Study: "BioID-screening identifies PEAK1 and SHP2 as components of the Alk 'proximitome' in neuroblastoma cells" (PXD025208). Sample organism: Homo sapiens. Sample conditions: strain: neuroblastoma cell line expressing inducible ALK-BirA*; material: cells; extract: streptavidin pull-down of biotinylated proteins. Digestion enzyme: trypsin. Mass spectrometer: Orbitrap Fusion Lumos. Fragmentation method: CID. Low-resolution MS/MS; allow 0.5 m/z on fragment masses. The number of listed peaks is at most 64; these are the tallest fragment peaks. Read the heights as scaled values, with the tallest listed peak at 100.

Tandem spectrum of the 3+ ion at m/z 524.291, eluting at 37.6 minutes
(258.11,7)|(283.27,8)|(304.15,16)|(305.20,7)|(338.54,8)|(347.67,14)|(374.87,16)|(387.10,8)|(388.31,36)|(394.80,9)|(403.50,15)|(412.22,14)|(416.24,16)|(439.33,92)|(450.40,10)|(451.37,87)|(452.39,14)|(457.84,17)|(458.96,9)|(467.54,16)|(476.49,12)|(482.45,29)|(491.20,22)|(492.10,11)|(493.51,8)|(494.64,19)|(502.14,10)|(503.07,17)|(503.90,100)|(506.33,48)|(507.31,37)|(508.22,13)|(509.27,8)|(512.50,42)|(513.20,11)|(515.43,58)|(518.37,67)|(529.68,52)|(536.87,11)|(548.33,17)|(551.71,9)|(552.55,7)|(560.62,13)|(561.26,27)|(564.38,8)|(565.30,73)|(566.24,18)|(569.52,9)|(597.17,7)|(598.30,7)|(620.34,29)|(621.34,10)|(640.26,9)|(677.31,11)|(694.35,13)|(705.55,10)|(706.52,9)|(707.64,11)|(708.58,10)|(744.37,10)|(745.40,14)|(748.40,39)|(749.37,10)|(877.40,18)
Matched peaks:
m/z 451.37: y1
m/z 565.30: y2
m/z 283.27: y2²⁺
m/z 694.35: y3
m/z 412.22: y4²⁺
m/z 476.49: y5²⁺
m/z 491.20: b2
m/z 620.34: b3
m/z 748.40: b4
m/z 374.87: b4²⁺
m/z 877.40: b5
m/z 439.33: b5²⁺
m/z 503.90: b6²⁺
m/z 548.33: y2-NH3
m/z 677.31: y3-NH3
m/z 518.37: precursor-H2O³⁺
m/z 452.39: y1 isotope
m/z 566.24: y2 isotope
m/z 621.34: b3 isotope
m/z 749.37: b4 isotope
Candidate peptides:
1. (tmtpro)-SVEQEENK(tmtpro) (prob. 0.99)
Modified residues: a TMTpro tag on the N-terminus and a TMTpro tag on K8
Molecular formula: C54[13C]14H113N13[15N]4O24
Calculated mass: 1569.8495 Da
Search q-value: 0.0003
Protein match: Kinectin (KTN1, Q86UP2)
Measured neutral mass: 1569.851 Da